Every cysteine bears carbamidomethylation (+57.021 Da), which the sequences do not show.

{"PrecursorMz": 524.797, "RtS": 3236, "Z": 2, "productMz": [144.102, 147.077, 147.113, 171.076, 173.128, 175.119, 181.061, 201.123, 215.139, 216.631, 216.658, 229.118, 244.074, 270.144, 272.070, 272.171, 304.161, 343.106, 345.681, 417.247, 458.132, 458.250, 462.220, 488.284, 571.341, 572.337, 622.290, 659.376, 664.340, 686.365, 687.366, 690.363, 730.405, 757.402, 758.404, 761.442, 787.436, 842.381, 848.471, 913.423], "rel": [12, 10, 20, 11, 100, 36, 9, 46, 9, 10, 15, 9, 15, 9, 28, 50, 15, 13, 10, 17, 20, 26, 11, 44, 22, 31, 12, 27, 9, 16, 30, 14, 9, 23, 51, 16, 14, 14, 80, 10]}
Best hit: SLSGTIETLK (90%)
Molecular formula: C45H81N11O17; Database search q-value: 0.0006; From protein: Uveal autoantigen with coiled-coil domains and ankyrin repeats protein (UACA, Q8HYY4); Residues the ladder does not order: S1-L2, G4-L9
Ion assignments:
m/z 147.113: y1
m/z 173.128: a2
m/z 201.123: b2
m/z 270.144: b3-H2O
m/z 761.442: y7
m/z 848.471: y8

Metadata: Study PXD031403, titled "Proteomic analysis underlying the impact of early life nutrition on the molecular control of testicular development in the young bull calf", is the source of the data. The biological source of the sample is Bos taurus. Experimental condition: material: testes parenchyma. The peptides come from proteins digested with trypsin. Spectra were acquired by HCD fragmentation; the instrument was Q Exactive.